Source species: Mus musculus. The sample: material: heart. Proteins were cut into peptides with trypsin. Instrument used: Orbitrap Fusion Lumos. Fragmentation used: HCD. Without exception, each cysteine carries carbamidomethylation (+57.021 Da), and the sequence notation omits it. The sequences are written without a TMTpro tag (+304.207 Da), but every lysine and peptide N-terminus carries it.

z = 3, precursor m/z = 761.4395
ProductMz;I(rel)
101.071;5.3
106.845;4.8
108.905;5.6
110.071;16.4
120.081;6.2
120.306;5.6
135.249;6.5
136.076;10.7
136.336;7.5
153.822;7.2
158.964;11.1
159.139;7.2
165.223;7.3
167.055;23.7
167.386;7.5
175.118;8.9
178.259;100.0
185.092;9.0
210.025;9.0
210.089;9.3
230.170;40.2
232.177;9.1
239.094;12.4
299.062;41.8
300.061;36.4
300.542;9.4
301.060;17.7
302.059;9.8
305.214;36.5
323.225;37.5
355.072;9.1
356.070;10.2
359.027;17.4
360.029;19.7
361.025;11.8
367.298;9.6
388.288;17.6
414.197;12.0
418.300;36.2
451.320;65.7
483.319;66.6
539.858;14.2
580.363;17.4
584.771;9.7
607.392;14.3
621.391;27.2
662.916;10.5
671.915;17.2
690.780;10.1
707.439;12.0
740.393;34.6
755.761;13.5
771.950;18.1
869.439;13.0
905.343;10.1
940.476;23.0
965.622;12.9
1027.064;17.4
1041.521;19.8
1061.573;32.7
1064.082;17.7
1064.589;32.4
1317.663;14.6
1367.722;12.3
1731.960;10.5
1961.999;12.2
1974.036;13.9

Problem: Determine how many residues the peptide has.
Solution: The peptide is 11 residues long.

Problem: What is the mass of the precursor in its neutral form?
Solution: Evaluating 3 × (m/z − 1.00728) gives 2281.297 Da.

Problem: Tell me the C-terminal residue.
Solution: Lysine, K.

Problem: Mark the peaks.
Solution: 451.320 = y1 | 580.363 = y2 | 740.393 = y3 | 869.439 = y4 | 940.476 = y5 | 1041.521 = y6 | 1317.663 = y8 | 418.300 = b1 | 965.622 = b3 | 483.319 = b3^2+ | 539.858 = b4^2+ | 621.391 = b5^2+ | 671.915 = b6^2+ | 707.439 = b7^2+ | 771.950 = b8^2+ | 662.916 = b6-H2O^2+ | 755.761 = parent-NH3^3+ | 136.076 = Y immonium | 305.214 = intact tag

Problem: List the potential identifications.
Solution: LKDLYTAECEK
Certainty: 99%
Competing matches: -

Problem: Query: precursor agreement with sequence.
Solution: Error +6.9 ppm vs. calculated m/z 761.4343.

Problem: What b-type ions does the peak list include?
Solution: b1, b3, b4, b5, b6, b7 and b8.

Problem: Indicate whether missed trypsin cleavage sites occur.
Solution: Count: 1. Location: after K2.

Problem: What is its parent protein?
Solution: Microtubule-associated tumor suppressor 1 homolog (Mtus1, Q5HZI1), residues 947 to 957.